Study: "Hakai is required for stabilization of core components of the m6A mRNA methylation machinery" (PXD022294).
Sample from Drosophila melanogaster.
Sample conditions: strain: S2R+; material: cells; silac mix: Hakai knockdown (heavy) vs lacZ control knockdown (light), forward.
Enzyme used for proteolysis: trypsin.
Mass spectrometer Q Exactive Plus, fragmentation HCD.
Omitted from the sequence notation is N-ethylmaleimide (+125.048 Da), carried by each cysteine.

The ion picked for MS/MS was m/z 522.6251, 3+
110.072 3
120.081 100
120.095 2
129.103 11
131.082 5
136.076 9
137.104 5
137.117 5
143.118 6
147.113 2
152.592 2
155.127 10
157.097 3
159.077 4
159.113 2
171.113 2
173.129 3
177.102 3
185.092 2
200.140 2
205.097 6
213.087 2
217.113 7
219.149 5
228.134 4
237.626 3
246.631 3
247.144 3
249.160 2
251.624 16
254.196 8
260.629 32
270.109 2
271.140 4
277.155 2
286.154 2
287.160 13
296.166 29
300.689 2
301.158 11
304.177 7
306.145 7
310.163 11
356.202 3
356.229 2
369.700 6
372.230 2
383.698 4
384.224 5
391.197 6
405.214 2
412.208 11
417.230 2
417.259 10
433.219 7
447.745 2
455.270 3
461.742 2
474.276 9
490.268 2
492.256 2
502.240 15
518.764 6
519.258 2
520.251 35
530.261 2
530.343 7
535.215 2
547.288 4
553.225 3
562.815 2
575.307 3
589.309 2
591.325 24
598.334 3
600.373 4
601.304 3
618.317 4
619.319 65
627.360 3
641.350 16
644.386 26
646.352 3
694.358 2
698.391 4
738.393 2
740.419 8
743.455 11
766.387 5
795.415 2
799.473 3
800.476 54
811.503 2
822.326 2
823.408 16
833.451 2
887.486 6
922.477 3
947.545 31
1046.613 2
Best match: R(+10)HESVFGVNLYVK(+8)
Conf.: 99%
Modified residues: a heavy SILAC label on R1 and a heavy SILAC label on K13
Molecular formula: C59[13C]12H110N14[15N]6O19
Theoretical neutral mass: 1564.8481 Da
Precursor error: +3.4 ppm
Bond coverage: 11 of 12
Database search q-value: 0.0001
Taxon: Drosophila melanogaster
Measured neutral mass: 1564.853 Da
Peak annotations:
mz,ion
155.13,y1
254.20,y2
417.26,y3
530.34,y4
644.39,y5
743.46,y6
372.23,y6++
800.48,y7
947.55,y8
474.28,y8++
1046.61,y9
304.18,b2
152.59,b2++
433.22,b3
217.11,b3++
520.25,b4
260.63,b4++
619.32,b5
310.16,b5++
766.39,b6
383.70,b6++
823.41,b7
412.21,b7++
922.48,b8
461.74,b8++
518.76,b9++
575.31,b10++
137.12,y1-H2O
627.36,y5-NH3
502.24,b4-H2O
251.62,b4-H2O++
601.30,b5-H2O
301.16,b5-H2O++
492.26,a4
591.33,a5
738.39,a6
795.42,a7
129.10,internal GV-CO
157.10,internal GV
177.10,internal FG-CO
200.14,internal NL-CO
205.10,internal FG
219.15,internal VF-CO
228.13,internal NL
247.14,internal VF
249.16,internal LY-CO
271.14,internal GVN
277.16,internal LY
384.22,internal GVNL
391.20,internal NLY
490.27,internal VNLY
110.07,immonium H
120.08,immonium F
136.08,immonium Y